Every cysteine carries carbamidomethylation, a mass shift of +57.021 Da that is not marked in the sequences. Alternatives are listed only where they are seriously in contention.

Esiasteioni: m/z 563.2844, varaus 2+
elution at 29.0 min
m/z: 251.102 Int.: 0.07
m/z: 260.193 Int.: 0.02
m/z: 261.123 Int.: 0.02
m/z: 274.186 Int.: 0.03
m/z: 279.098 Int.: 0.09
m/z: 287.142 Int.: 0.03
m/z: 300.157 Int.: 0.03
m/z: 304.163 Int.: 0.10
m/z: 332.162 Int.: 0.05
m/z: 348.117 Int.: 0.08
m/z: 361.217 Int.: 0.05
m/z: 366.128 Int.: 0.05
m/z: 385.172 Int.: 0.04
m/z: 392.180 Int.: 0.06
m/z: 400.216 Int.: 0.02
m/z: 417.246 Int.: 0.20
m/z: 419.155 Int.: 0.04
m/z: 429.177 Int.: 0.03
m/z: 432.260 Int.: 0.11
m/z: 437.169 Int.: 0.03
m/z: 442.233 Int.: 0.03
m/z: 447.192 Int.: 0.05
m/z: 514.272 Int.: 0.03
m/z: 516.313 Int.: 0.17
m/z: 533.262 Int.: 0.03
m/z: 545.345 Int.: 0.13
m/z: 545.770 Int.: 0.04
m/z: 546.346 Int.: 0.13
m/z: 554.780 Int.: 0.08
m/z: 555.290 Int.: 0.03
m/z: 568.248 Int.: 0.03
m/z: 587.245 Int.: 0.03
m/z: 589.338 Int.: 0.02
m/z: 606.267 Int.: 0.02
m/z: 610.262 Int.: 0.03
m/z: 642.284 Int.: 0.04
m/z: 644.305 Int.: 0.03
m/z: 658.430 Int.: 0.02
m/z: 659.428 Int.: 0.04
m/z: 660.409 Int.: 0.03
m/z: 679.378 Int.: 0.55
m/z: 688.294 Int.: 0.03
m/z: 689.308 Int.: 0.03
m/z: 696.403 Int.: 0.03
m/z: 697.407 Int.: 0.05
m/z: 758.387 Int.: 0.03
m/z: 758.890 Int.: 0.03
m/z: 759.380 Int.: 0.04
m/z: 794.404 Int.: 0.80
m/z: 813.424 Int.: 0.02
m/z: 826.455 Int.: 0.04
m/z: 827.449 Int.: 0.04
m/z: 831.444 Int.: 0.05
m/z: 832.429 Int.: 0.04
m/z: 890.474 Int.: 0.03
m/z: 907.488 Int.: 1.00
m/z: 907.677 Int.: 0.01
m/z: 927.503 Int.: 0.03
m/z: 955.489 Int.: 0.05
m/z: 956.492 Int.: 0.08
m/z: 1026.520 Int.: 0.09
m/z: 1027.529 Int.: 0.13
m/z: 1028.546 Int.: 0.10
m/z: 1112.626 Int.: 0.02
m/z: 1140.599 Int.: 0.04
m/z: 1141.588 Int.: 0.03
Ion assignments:
  251.102 internal DY-CO
  279.098 internal DY
  304.163 y2
  332.162 b3
  392.180 internal LDY
  400.216 y3-NH3
  417.246 y3
  429.177 b4-H2O
  447.192 b4
  516.313 y4
  679.378 y5
  794.404 y6
  907.488 y7
Possible identities:
* SMLDYVLER (0.99)
PTMs: none
Theoretical neutral mass: 1124.5536 Da
Backbone bonds with an ion: 6 of 8
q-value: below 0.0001
Organism: Myxococcus xanthus

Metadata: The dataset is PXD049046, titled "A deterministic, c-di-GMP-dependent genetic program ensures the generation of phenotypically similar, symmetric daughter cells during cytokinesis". The biological material was derived from Myxococcus xanthus. Experimental condition: material: cells; treatment: biotin 100 µM and cephalexin 35 µg/ml; time: 4 h; medium: 1% CTT liquid medium; extract: streptavidin enrichment of biotinylated proteins, on-bead tryptic digest. enzyme=trypsin. Instrument = Orbitrap Exploris 480; fragmentation = HCD.